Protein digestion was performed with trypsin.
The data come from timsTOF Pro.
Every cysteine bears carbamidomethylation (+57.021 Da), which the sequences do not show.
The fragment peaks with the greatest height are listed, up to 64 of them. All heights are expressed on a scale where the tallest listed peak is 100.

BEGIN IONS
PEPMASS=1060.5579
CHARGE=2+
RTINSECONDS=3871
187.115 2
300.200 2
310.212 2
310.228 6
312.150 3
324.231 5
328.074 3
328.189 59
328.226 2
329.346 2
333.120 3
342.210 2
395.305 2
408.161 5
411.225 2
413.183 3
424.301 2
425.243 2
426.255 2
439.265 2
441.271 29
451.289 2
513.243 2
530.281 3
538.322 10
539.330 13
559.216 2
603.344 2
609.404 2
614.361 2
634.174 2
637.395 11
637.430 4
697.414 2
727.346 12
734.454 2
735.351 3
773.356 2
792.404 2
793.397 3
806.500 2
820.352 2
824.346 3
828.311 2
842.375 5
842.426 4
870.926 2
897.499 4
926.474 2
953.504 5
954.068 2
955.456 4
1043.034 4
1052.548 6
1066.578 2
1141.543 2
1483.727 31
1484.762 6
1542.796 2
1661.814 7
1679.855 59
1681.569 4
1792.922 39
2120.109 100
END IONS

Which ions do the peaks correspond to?
727.346	y8
842.375	y9 +N[+0.9840]
955.456	y10 +I
1483.727	y15
1679.855	y17 +PV
1792.922	y18 +L
953.504	y19^2+ +I
328.189	b3 +DVI
441.271	b4 +L
538.322	b5 +P
637.395	b6 +V
734.454	b7 +P
1066.578	b10 +AFN
1661.814	y17-H2O
2120.109	prec
310.212	LPV internal

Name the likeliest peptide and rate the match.
1) DVILPVPAFNVIN[+0.9840]GGSHAGNK: 95%

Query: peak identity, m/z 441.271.
The ion observed at m/z 441.271 is b4. It represents the first 4 residues (DVIL), charge 1+.

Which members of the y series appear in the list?
y8, y9, y10, y15, y17, y18 and y19.